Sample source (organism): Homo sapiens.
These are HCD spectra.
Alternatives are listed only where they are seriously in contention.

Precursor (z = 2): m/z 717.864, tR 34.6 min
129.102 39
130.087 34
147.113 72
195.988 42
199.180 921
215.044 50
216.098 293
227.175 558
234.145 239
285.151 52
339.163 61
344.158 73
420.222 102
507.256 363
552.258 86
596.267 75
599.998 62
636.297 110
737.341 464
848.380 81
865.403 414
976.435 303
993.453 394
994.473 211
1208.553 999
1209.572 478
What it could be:
- ILSQQQTESWSK	0.99
PTMs: none
Elemental formula: C62H99N17O22
Monoisotopic mass: 1433.7151 Da
Share of listed intensity explained: 85%
Bond coverage: 9 of 11
Protein match: Protein associated with UVRAG as autophagy enhancer (RUBCNL, Q9H714)
Residues whose order the peaks leave open: S3-Q4
Annotation:
* 129.10 = y1-H2O
* 130.09 = y1-NH3
* 147.11 = y1
* 199.18 = a2
* 216.10 = internal SQ
* 227.18 = b2
* 234.15 = y2
* 344.16 = internal SQQ
* 420.22 = y3
* 507.26 = y4
* 552.26 = y9-H2O++
* 596.27 = y10-NH3++
* 636.30 = y5
* 737.34 = y6
* 848.38 = y7-NH3
* 865.40 = y7
* 976.44 = y8-NH3
* 993.45 = y8
* 1208.55 = y10